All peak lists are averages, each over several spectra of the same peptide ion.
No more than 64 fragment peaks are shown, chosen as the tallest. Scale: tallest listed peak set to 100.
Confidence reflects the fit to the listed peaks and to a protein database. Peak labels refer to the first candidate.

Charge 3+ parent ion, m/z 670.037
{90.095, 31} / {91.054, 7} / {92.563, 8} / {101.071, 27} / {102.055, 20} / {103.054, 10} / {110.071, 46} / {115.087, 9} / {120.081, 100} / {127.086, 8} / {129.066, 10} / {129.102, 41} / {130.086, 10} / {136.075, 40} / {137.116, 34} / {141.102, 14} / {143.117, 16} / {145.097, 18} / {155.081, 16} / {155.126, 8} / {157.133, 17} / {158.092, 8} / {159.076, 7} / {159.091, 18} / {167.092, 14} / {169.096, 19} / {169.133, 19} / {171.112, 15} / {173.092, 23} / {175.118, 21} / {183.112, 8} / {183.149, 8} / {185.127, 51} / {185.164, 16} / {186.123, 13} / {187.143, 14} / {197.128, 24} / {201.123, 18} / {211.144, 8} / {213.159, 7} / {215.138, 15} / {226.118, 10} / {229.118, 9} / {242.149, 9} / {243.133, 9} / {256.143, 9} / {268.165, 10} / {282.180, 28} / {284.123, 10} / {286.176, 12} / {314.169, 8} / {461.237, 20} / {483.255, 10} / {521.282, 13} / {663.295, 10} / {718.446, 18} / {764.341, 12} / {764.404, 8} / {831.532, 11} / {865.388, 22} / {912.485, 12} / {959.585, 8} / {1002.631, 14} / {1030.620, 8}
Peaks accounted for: 101.071 imm. Q, 102.055 imm. E, 120.081 imm. F, 183.149 a2, 185.127 y1, 211.144 b2, 268.165 int(ALT-H2O), 286.176 int(ALT), 314.169 y2, 461.237 y3, 663.295 y5, 718.446 b6, 764.341 y6, 831.532 b7, 865.388 y7, 912.485 b16^2, 959.585 b8, 1002.631 a9, 1030.620 b9
Candidates, best first:
1. LPIR[+10.0083]VELQALTTSDFER[+10.0083] (high, 99%)
PTMs: a heavy SILAC label on R4 and a heavy SILAC label on R17 | Monoisotopic mass: 2007.0904 Da | Explained intensity: 35% | Bond coverage: 11 of 16 | Protein's organism: Escherichia coli | Stretches of unproven order: L1-P2, I3-E6, S13-D14

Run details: Organism(s): Escherichia coli. MS/MS fragmentation: HCD.